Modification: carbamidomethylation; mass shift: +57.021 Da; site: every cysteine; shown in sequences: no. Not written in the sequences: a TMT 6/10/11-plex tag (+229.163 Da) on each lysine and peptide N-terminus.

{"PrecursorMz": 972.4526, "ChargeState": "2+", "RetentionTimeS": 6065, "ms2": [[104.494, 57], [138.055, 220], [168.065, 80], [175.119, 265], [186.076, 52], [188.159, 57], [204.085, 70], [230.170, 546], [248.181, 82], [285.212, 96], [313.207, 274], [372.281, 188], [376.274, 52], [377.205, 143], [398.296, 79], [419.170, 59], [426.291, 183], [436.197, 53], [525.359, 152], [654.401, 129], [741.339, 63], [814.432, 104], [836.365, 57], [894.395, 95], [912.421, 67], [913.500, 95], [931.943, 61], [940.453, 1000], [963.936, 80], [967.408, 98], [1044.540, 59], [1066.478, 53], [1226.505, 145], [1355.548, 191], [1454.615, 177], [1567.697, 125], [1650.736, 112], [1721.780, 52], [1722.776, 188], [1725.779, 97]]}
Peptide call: M(+15.99)IVECVMNNATCTR
P(correct): 0.99
Molecular formula: C74[13C]4H135N22[15N]O26S4; Cleavages seen: 9 of 13; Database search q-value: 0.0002; Protein: Fatty acid-binding protein 5 (Fabp5, Q05816); Position in protein: 116-129; Taxon: Mus musculus; Neutral mass: 1942.891 Da; Stretches of unproven order: N8-T11, C12-T13
Peaks accounted for: y1 175.119, tag ion 230.170, b1 377.205, y3-17 419.170, b2-64 426.291, y3 436.197, b3-64 525.359, b4-64 654.401, b5-64 814.432, y7 836.365, b6-64 913.500, p-64^2 940.453, p-17^2 963.936, y8 967.408, b7-64 1044.540, y9 1066.478, y10 1226.505, y11 1355.548, y12 1454.615, y13 1567.697, b12-18 1650.736

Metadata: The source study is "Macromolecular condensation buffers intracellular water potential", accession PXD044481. organism=Mus musculus. Digestion: trypsin. Mass spectrometer Q Exactive, fragmentation HCD.